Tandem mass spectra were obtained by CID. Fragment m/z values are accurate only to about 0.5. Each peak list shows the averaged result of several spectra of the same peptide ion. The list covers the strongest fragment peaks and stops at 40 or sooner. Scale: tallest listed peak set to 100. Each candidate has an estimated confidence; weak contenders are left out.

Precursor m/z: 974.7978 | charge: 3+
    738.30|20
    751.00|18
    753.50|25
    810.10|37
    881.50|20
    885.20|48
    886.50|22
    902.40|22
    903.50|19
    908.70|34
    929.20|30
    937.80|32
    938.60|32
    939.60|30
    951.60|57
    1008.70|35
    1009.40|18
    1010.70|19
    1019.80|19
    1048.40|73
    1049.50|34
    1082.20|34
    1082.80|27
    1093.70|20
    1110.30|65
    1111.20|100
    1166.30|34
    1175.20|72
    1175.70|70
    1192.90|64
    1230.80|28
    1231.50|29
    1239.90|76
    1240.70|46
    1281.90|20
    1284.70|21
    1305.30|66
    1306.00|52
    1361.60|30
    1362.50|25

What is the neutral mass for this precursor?
Using (m/z − 1.00728) × 3, the mass is 2921.372 Da.

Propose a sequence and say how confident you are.
VTLMEEGFNPSVIKDTLYFMDDTEK (high, 99%)

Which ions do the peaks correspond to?
738.30 -> y6, 885.20 -> y7, 1048.40 -> y8, 753.50 -> y12 2+, 810.10 -> y13 2+, 951.60 -> y16 2+, 1008.70 -> y17 2+, 1082.20 -> y18 2+, 1175.20 -> y20 2+, 1239.90 -> y21 2+, 1305.30 -> y22 2+, 1361.60 -> y23 2+, 881.50 -> b16 2+, 937.80 -> b17 2+, 1019.80 -> b18 2+, 1230.80 -> y21-H2O 2+, 929.20 -> b17-H2O 2+, 1010.70 -> b18-H2O 2+, 1049.50 -> y8 isotope